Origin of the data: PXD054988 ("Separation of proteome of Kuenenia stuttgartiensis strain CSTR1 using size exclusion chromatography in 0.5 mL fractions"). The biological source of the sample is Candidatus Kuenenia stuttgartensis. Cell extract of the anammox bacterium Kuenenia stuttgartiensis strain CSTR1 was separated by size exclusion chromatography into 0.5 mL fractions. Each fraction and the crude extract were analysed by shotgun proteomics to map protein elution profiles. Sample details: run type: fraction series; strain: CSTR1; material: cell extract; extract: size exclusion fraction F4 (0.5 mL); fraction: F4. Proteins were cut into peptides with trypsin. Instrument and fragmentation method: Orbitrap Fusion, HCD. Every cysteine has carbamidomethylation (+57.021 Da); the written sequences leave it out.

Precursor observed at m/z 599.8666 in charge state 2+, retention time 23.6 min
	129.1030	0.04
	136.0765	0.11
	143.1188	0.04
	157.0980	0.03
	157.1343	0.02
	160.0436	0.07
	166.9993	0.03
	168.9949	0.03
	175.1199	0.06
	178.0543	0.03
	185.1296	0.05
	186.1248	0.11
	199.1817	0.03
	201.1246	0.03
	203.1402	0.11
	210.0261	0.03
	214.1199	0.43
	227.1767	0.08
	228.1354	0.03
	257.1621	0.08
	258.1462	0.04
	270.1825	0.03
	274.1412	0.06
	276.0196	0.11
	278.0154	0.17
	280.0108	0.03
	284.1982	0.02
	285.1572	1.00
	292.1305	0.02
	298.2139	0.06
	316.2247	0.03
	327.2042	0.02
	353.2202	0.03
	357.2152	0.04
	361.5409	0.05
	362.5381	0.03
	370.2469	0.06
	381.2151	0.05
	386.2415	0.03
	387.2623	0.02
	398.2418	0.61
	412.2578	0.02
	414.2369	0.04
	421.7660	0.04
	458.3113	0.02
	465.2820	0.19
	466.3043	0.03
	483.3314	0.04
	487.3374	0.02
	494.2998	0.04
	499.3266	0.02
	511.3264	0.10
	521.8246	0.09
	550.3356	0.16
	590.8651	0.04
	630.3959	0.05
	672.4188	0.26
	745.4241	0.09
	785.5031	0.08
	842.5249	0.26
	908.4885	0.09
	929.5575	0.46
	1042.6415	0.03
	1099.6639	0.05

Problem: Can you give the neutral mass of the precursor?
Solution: 1197.719 Da; that is (m/z − 1.00728) times 2.

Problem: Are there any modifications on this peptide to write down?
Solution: No.

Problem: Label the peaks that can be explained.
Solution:
ion	m/z
y1+	175.1199
y4+	487.3374
y6+	672.4188
y7+	785.5031
y8+	842.5249
y8++	421.7660
y9+	929.5575
y9++	465.2820
y10+	1042.6415
y10++	521.8246
y11+	1099.6639
y11++	550.3356
b2+	157.0980
b3+	270.1825
b4+	357.2152
b5+	414.2369
a2+	129.1030
a5+	386.2415
prec-H2O++	590.8651
int GIS	258.1462

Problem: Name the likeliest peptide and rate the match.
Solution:
- VGISGIANALKR (prob. 99%)